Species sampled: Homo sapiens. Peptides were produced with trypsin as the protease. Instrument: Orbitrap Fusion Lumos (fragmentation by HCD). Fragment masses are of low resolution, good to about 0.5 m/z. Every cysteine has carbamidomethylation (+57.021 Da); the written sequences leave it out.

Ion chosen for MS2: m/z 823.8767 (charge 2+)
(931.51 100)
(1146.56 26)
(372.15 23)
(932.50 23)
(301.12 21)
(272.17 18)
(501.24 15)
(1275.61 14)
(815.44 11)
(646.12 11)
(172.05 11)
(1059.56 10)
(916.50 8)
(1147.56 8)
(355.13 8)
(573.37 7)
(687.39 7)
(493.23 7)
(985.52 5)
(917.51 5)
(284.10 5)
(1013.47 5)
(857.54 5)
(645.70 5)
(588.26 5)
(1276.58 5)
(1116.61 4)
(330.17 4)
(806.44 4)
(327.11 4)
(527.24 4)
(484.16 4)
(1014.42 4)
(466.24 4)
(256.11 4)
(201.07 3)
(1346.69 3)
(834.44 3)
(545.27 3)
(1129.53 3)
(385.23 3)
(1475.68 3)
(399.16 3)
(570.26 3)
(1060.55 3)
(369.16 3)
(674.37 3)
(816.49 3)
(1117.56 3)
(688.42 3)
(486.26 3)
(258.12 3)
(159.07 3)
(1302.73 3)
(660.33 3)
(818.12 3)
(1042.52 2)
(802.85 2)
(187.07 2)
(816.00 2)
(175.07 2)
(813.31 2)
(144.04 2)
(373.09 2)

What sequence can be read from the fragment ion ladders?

A neutral mass of 1645.739 Da follows from the precursor at m/z 823.8767 with charge 2+.

The y ladder begins at 19.018 (water plus a proton) and is read from the C-terminus:
y1 175.07: +156.05 = R
y2 272.17: +97.10 = P
y3 385.23: +113.06 = L/I
y4 486.26: +101.03 = T
y5 573.37: +87.11 = S
y6 674.37: +101.00 = T
y7 834.44: +160.07 = C(+57.02)
y8 931.51: +97.07 = P
y9 1059.56: +128.05 = K/Q
y10 1146.56: +87.00 = S
y11 1275.61: +129.05 = E
y12 1346.69: +71.08 = A
y13 1475.68: +128.99 = E
Beyond the last y ion, up to the whole peptide (MH+): 171.07 = a gap that could be G + N

Beginning at a proton (1.007), read the b ions from the N-terminus:
b? 172.05: +171.04 = a gap that could be G + N
b? 301.12: +129.07 = E
b? 372.15: +71.03 = A
b? 501.24: +129.09 = E
b? 588.26: +87.02 = S
b? 813.31: +225.05 = a gap that could be K/Q + P

Together the steps give <gap 171.04>EAES(K/Q)PCTSTLPR, with each open stretch written as its mass. Mass does not tell L from I, so L stands for either.

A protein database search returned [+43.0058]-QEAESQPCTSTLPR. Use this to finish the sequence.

[+43.0058]-Q accounts for the 171.04 gap (calc. 171.064).
The peptide's calculated mass is 1645.737 Da.

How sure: high
Assignments:
- y8, 931.51
- y10, 1146.56
- b3, 372.15
- y8 iso1, 932.50
- b2, 301.12
- y2, 272.17
- b4, 501.24
- y11, 1275.61
- b1, 172.05
- y9, 1059.56
- y10 iso1, 1147.56
- b3-NH3, 355.13
- y5, 573.37
- b2-NH3, 284.10
- b5, 588.26
- y11 iso1, 1276.58
- b4-NH3, 484.16
- y8²⁺, 466.24
- y12, 1346.69
- y7, 834.44
- y10-NH3, 1129.53
- y3, 385.23
- y13, 1475.68
- b5-H2O, 570.26
- y9 iso1, 1060.55
- y6, 674.37
- y4, 486.26
- y9-NH3, 1042.52
- y1, 175.07
- b7, 813.31
- a1, 144.04
- b3 iso1, 373.09